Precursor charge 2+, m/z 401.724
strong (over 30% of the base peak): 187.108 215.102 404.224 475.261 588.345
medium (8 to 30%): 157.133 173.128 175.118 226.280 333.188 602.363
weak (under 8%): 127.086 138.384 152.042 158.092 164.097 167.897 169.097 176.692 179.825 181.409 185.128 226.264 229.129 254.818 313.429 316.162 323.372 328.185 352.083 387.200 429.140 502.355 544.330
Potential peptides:
* DVLAASAR (0.99)
Chemical formula: C33H59N11O12 | Intensity explained: 75% | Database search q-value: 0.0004 | From protein: Kinesin motor domain-containing protein (CHLRE_13g588600v5, A0A2K3D0X3) | Position in protein: 1373-1380 | Protein's organism: Chlamydomonas reinhardtii
Peak labels:
LA-CO internal	157.13
y(1)-NH3	158.09
y(1)	175.12
LA internal	185.13
a(2)	187.11
b(2)	215.10
y(2)-NH3	229.13
y(3)-NH3	316.16
b(3)	328.19
y(3)	333.19
y(4)-NH3	387.20
y(4)	404.22
y(5)	475.26
y(6)	588.35

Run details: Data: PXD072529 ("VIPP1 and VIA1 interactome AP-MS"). Organisms in this study: Synechocystis sp. PCC 6803 and Chlamydomonas reinhardtii. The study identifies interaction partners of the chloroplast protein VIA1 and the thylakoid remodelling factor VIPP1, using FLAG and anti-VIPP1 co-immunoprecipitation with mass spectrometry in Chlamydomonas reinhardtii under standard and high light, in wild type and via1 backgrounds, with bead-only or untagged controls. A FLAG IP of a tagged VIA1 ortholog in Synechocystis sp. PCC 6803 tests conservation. The sample: extract: co-immunoprecipitation eluate, in-gel trypsin digest. The protein sample was treated with trypsin for digestion. The data were collected using HCD fragmentation.